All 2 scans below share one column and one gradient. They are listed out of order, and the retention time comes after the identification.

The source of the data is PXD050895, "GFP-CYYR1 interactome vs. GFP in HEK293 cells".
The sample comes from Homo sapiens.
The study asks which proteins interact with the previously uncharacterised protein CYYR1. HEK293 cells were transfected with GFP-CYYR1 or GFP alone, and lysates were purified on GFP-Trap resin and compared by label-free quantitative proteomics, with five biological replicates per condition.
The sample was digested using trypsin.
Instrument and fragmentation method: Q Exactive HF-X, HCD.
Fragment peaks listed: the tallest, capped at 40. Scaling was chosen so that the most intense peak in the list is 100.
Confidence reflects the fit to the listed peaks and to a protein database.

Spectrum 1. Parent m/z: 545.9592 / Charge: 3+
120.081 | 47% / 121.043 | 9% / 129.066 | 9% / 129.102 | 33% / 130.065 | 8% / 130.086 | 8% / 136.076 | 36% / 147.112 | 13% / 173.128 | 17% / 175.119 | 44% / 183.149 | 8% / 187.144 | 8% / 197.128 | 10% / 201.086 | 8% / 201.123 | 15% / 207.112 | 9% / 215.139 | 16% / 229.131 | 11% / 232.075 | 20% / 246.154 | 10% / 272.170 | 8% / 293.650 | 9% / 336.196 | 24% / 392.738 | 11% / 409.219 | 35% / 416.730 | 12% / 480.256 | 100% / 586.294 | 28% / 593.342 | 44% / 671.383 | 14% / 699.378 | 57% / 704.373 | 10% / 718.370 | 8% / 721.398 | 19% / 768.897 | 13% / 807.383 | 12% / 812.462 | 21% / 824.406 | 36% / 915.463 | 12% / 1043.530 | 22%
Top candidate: VTNRDIICQIAYAR
How sure: 99%
Fragment annotation:
175.119,y1
246.154,y2
409.219,y3
480.256,y4
593.342,y5
721.398,y6
824.406,y7
718.370,y12++
768.897,y13++
201.123,b2
586.294,b5
293.650,b5++
699.378,b6
812.462,b7
915.463,b8
1043.530,b9
229.131,y2-NH3
704.373,y6-NH3
807.383,y7-NH3
173.128,a2
671.383,a6
232.075,internal-CQ
136.076,Y immonium
Retention time: 55.2 min

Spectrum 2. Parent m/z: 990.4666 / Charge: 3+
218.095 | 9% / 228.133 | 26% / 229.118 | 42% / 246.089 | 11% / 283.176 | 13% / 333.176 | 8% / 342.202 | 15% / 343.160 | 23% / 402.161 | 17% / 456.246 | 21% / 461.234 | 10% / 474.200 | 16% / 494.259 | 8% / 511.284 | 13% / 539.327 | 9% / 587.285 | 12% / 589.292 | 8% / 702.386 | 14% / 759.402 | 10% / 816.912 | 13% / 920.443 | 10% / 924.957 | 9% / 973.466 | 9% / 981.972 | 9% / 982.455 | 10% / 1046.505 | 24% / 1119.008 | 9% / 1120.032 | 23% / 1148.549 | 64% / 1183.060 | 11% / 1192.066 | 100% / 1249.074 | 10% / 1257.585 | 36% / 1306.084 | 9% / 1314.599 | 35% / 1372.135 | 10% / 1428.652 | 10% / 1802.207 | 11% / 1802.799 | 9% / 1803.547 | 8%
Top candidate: IDINMSGFNETDDLKRAESMLQQADK
How sure: 99%
Fragment annotation:
333.176,y3
461.234,y4
589.292,y5
702.386,y6
920.443,y8
759.402,y13++
816.912,y14++
924.957,y16++
1046.505,y18++
1120.032,y19++
1148.549,y20++
1192.066,y21++
1257.585,y22++
1314.599,y23++
1428.652,y25++
229.118,b2
342.202,b3
456.246,b4
587.285,b5
1183.060,y21-H2O++
1249.074,y22-NH3++
1306.084,y23-NH3++
218.095,internal-NM-CO
228.133,internal-IN
246.089,internal-NM
343.160,internal-DIN
474.200,internal-DINM
Retention time: 80.7 min